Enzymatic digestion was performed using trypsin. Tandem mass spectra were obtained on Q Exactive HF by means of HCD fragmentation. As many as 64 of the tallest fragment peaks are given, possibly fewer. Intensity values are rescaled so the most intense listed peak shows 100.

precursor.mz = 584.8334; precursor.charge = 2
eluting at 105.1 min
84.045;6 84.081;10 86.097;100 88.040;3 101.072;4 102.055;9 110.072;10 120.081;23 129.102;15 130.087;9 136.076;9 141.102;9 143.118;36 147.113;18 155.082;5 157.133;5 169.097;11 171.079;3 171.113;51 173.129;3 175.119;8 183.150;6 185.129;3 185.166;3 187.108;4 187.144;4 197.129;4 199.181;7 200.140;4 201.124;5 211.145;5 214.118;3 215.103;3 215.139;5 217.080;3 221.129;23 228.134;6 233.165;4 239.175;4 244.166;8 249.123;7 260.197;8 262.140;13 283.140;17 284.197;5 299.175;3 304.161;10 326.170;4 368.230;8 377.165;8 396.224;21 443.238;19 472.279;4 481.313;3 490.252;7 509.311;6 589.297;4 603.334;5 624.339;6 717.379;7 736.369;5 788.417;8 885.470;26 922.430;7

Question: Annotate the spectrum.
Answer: {"y(1) +K": 147.113, "y(2) +D": 262.140, "y(3) +D": 377.165, "y(4) +I": 490.252, "y(5) +L": 603.334, "y(6) +N": 717.379, "y(7) +A": 788.417, "y(8) +P": 885.470, "y(8)^2": 443.238, "b(2) +AV": 171.113, "b(3) +I": 284.197, "y(1)-H2O": 129.102, "y(1)-NH3": 130.087, "a(2)": 143.118, "internal PA-CO": 141.102, "internal PA": 169.097, "internal IP-CO": 183.150, "internal NL-CO": 200.140, "internal IP": 211.145, "internal NL": 228.134, "internal PAN": 283.140, "internal IPAN": 396.224, "internal PANLI": 509.311, "internal PANLID": 624.339, "Imm-K-NH3": 84.081, "Imm-L/I": 86.097, "Imm-D": 88.040}

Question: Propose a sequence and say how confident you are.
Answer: AVIPANLIDDK - confident, 99%

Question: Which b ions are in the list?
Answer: b2 and b3.